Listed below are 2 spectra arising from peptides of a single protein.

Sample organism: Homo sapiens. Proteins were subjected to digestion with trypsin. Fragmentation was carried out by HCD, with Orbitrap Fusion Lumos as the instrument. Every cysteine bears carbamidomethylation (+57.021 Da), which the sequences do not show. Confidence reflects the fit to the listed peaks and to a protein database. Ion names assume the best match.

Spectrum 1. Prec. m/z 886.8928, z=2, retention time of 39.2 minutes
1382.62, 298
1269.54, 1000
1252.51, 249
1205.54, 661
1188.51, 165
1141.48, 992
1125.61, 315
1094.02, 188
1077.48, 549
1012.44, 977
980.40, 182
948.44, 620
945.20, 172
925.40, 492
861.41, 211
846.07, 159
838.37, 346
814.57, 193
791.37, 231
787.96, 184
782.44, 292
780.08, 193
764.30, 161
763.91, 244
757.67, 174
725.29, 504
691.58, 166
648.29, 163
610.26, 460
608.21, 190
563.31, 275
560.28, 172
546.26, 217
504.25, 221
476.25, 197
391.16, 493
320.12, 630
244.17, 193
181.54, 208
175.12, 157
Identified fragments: 175.12 y1 +R, 610.26 y6, 725.29 y7 +D, 838.37 y8 +L, 925.40 y9 +S, 1012.44 y10 +S, 1141.48 y11 +E, 1269.54 y12 +Q, 1382.62 y13 +L, 320.12 b3 +GFD, 391.16 b4 +A, 504.25 b5 +L, 546.26 y6-CH4SO, 861.41 y9-CH4SO, 948.44 y10-CH4SO, 1077.48 y11-CH4SO, 1205.54 y12-CH4SO, 1252.51 y12-NH3, 476.25 a5
ID: GFDALQESSLDSGM[+15.9949]SGR
Est. probability: 0.99

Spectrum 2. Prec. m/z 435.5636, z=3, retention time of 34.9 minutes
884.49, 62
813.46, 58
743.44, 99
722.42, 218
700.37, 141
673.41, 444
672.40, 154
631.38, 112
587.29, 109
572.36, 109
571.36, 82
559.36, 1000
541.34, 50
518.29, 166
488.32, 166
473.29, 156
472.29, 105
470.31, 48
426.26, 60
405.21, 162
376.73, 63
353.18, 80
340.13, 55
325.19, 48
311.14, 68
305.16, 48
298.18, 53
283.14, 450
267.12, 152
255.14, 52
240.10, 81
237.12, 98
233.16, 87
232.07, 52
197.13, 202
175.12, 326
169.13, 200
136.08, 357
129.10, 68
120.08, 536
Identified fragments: 175.12 y1 +R, 587.29 y5, 700.37 y6 +L, 813.46 y7 +I, 884.49 y8 +A, 233.16 a2, 120.08 F immonium
ID: IFCAILSTHSR
Est. probability: 0.99

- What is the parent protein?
  E1A-binding protein p400 (EP400, Q96L91).